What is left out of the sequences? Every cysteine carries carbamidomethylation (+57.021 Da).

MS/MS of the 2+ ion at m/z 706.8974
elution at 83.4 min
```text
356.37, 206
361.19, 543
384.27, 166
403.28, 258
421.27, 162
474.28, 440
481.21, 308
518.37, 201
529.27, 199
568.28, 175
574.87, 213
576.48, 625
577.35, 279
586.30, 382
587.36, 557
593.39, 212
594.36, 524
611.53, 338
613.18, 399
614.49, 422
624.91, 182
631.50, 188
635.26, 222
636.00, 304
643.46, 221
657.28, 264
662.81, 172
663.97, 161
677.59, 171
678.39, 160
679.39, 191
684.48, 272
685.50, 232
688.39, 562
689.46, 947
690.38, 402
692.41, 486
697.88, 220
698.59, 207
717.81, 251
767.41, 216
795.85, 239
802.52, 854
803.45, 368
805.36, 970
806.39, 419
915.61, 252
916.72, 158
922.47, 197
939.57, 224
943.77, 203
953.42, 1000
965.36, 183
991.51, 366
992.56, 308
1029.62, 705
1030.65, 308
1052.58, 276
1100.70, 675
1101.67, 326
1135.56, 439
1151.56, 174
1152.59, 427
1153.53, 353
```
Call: AAGLANLNTLIEGR 99%
PTMs: none; Chemical formula: C60H105N19O20; Calculated mass: 1411.7783 Da; Precursor error: +1.4 ppm; Explained intensity: 35%; Backbone bonds with an ion: 9 of 13; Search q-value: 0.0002; Species: Myxococcus xanthus
Assigned peaks: 802.52 [y7]; 1029.62 [y9]; 1100.70 [y10]; 688.39 [y6]; 587.36 [y5]; 361.19 [y3]; 474.28 [y4]; 803.45 [y7+i]; 611.53 [b7]; 1101.67 [y10+i]; 1030.65 [y9+i]; 636.00 [y12^2]; 1052.58 [b11]; 915.61 [y8]; 939.57 [b10]; 697.88 [precursor-H2O^2]; 593.39 [b7-H2O]; 922.47 [b10-NH3]; 384.27 [b5]; 916.72 [y8+i]

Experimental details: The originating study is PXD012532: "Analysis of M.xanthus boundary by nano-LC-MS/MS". Organism: Myxococcus xanthus DK 1622. The sample: strain: DK1622; material: colony cells from interaction zone; medium: CTT agar (1.5%); pairing: wild type with wild type (non-boundary); genotype: wild type. Protease used: trypsin. Setup: LTQ Orbitrap Velos, CID. Fragment tolerance: 0.5 m/z.